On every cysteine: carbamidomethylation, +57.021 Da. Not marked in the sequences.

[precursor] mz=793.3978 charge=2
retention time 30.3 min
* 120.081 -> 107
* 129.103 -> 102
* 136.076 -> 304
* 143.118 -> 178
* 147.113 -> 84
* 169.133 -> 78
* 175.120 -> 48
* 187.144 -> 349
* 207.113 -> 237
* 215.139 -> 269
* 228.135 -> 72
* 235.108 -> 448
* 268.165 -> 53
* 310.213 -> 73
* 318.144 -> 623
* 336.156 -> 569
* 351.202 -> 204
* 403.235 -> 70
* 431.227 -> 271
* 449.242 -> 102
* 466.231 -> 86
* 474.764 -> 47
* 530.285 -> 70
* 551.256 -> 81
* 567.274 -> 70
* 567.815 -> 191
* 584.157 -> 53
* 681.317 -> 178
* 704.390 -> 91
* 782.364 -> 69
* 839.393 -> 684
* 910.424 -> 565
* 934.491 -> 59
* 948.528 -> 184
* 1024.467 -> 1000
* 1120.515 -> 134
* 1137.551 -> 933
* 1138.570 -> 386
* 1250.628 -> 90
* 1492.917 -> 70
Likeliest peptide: YATILNAGTNTDGFK
Reliability: 99%
Other possibilities: n/a
Modified residues: none; Elemental formula: C70H108N18O24; Matched intensity: 81%; Bonds covered: 12 of 14; Source protein: Fatty acid synthase (FASN, P49327); Residues: 243-257
Labelled peaks:
147.113	y_1
351.202	y_3
466.231	y_4
567.274	y_5
681.317	y_6
782.364	y_7
839.393	y_8
910.424	y_9
1024.467	y_10
1137.551	y_11
1250.628	y_12
235.108	b_2
336.156	b_3
449.242	b_4
129.103	y_1-H2O
1120.515	y_11-NH3
318.144	b_3-H2O
431.227	b_4-H2O
207.113	a_2
187.144	int. TI-CO
215.139	int. TI
228.135	int. LN
120.081	F immonium
136.076	Y immonium

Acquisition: organism=Homo sapiens. Sample conditions: run type: fraction series; strain: Hep3B; material: cells; health: hepatocellular carcinoma; method: Q Exactive, data-dependent LC-MS/MS; fraction: fraction 7. The spectra were recorded with HCD fragmentation.